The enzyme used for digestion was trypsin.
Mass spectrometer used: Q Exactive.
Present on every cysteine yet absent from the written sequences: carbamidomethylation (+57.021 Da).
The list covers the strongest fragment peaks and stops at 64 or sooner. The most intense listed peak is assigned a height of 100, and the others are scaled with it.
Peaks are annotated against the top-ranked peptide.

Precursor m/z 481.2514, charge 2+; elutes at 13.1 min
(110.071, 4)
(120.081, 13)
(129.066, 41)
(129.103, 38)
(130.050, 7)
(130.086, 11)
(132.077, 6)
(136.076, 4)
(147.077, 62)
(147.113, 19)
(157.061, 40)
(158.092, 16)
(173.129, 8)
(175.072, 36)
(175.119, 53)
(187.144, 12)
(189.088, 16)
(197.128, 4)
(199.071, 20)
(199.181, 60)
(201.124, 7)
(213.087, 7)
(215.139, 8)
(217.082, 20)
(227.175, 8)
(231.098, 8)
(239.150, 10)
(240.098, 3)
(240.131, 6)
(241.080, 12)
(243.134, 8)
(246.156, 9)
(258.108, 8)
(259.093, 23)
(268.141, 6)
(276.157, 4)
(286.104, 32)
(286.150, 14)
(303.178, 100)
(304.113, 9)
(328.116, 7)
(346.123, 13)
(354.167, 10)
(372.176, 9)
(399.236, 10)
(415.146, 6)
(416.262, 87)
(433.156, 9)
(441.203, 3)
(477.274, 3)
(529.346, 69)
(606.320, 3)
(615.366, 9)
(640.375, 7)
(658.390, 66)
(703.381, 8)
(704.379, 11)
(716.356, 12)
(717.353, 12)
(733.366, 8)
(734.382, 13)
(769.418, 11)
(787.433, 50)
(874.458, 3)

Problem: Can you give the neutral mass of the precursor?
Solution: A neutral mass of 960.488 Da follows from (m/z − 1.00728) × 2.

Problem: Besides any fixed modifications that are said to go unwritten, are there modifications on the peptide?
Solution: Negative.

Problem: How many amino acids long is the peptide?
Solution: 9 residues.

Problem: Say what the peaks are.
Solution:
129.066 int GA
147.077 a2
157.061 b2-H2O
158.092 y1-NH3
175.072 b2
175.119 y1
189.088 int SE-CO
199.071 int SE-H2O
199.181 int LL-CO
215.139 int EL-CO
217.082 int SE
227.175 int LL
231.098 int EE-CO
241.080 int EE-H2O
243.134 int EL
246.156 y2
259.093 int EE
286.104 b3-H2O
286.150 y3-NH3
303.178 y3
304.113 b3
328.116 int SEE-H2O
346.123 int SEE
354.167 int EEL-H2O
372.176 int EEL
399.236 y4-NH3
415.146 b4-H2O
416.262 y4
433.156 b4
529.346 y5
640.375 y6-H2O
658.390 y6
769.418 y7-H2O
787.433 y7
874.458 y8

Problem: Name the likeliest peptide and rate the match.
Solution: SSEELLGAR
Probability correct: 0.99
Next best: none